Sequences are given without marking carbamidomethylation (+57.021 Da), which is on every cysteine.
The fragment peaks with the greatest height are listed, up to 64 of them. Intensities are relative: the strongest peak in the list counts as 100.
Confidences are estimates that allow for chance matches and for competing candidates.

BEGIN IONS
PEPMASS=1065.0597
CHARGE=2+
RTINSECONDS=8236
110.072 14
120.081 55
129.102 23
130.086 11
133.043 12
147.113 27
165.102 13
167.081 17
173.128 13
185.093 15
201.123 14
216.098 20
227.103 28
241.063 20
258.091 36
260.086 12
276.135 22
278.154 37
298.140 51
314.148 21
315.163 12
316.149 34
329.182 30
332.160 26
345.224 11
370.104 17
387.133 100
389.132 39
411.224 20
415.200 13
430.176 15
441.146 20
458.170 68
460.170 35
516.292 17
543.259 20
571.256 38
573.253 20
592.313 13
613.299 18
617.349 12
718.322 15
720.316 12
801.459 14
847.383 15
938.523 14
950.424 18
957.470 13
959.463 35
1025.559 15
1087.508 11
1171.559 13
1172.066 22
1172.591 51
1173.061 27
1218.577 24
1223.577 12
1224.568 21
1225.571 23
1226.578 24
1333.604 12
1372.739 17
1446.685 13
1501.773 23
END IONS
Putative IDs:
  TVDVNVETVFSHALTPFPR, very high, 99%
Elemental formula: C97H149N25O29 | Precursor mass error: +4.5 ppm | Matched intensity: 21% | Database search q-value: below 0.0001 | Order not fixed by the main ion series: T1-V2, V4-V6, T8-V9, A13-L14, P16-R19
Peak annotations: 120.08 imm(F), 298.14 b3-H2O, 316.15 b3, 1501.77 y13, 516.29 y4, 1372.74 y12, 1025.56 y9, 201.12 b2, 801.46 y7, 938.52 y8, 110.07 imm(H), 957.47 b9, 173.13 a2, 617.35 y5

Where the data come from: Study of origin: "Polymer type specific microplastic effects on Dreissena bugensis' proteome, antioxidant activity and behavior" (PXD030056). Material from Dreissena rostriformis bugensis was analysed. The sample: material: digestive gland. Protein digestion was performed with trypsin. Acquired on Q Exactive HF-X.